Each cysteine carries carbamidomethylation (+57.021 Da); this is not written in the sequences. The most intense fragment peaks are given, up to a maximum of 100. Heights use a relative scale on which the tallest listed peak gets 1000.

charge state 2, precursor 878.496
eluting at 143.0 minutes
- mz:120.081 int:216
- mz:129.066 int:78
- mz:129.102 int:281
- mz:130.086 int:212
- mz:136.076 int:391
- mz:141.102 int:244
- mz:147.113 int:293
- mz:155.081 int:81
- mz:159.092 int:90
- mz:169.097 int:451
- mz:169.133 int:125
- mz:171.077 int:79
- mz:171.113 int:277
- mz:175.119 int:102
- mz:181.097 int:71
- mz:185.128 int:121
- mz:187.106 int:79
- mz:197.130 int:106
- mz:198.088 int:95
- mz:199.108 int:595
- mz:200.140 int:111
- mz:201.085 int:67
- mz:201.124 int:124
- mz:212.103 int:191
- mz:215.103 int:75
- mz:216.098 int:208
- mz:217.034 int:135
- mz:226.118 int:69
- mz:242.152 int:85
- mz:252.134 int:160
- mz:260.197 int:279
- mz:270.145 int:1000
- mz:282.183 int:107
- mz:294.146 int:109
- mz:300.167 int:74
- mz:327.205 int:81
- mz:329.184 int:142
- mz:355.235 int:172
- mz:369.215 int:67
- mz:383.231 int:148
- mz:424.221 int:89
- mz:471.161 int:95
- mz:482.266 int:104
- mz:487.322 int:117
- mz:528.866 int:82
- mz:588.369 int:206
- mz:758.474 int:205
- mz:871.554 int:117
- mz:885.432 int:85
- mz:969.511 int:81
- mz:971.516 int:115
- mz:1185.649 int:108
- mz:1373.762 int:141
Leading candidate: TPALSTGEQLGLTNILK (0.99)
Modifications: none
Molecular formula: C77H134N20O26
Calculated mass: 1754.9778 Da
Bond coverage: 9 of 16
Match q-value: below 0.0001
Species: Proteus mirabilis
Matched peaks:
y_1-H2O: 129.102
y_1-NH3: 130.086
int(PA-CO): 141.102
y_1: 147.113
int(PA): 169.097
a_2: 171.113
b_2-H2O: 181.097
int(AL): 185.128
int(TN-H2O): 198.088
b_2: 199.108
int(LS): 201.124
int(TN): 216.098
a_3: 242.152
b_3-H2O: 252.134
y_2: 260.197
b_3: 270.145
int(PAL): 282.183
int(LTN): 329.184
a_4: 355.235
int(PALS): 369.215
b_4: 383.231
y_4: 487.322
y_5: 588.369
y_7: 758.474
y_8: 871.554
b_9: 885.432
y_13: 1373.762

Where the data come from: Species in the dataset: Candida albicans and Proteus mirabilis HI4320. Pellets were bead-beaten in SDS lysis buffer; supernatants were concentrated on C4 SPE. Proteins were reduced, alkylated, acetone-precipitated and digested with trypsin/LysC. Nano-LC on a 50 cm C18 column, positive ESI, Q Exactive HF data-dependent Top15 HCD, label-free. Digest: trypsin. The peptides were measured on Q Exactive HF.